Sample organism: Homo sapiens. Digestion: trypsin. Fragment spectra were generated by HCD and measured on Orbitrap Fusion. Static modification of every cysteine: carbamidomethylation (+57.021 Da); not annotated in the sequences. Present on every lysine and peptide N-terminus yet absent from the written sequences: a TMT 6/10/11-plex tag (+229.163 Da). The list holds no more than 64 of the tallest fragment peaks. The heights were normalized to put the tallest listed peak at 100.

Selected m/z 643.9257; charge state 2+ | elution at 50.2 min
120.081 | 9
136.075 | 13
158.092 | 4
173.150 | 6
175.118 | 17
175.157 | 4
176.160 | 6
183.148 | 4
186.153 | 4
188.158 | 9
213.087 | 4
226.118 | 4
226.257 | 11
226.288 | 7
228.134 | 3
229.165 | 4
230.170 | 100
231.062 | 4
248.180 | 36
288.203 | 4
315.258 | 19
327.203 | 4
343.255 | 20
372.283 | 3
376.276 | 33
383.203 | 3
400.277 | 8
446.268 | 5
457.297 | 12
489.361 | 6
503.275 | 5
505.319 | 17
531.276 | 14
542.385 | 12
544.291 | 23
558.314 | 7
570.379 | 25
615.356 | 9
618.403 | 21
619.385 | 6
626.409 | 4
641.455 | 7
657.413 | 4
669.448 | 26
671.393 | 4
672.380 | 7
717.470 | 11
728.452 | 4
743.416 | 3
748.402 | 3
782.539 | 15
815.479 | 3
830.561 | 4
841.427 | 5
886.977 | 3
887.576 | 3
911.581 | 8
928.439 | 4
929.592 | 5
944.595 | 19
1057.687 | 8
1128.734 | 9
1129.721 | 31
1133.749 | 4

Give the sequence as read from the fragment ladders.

The precursor at m/z 643.9257 with charge 2+ has a neutral mass of 1285.837 Da.

With water plus a proton (19.018) as the starting point, the y ladder from the C-terminus reads:
y1 376.276: +357.258 = K(+229.16)
y2 505.319: +129.043 = E
y3 618.403: +113.084 = L/I
y4 717.470: +99.067 = V
y5 830.561: +113.091 = L/I
y6 887.576: +57.015 = G
y7 944.595: +57.019 = G
Last y ion to whole peptide (MH+): 342.25 = L/I with the terminal +229.16

Take a proton (1.007) as the start and read the b series from the N-terminus:
b1 343.255: +342.248 = L/I with the terminal +229.16
b2 400.277: +57.022 = G
b3 457.297: +57.020 = G
b4 570.379: +113.082 = L/I
b5 669.448: +99.069 = V
b6 782.539: +113.091 = L/I
b7 911.581: +129.042 = E
Gap between the last b ion and the whole peptide (MH+, less water): 357.25 = K(+229.16)

The matched peptide is LGGLVIEK, calculated mass 1285.838 Da. Caveat: nothing in these steps tells L from I.

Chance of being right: 99%
Annotation:
230.170: tag ion
376.276: y1
669.448: b5
570.379: b4
618.403: y3
343.255: b1
944.595: y7
315.258: a1
505.319: y2
782.539: b6
457.297: b3
542.385: a4
717.470: y4
911.581: b7
400.277: b2
641.455: a5
327.203: internal GGLV
830.561: y5
228.134: internal GGL
887.576: y6
372.283: a2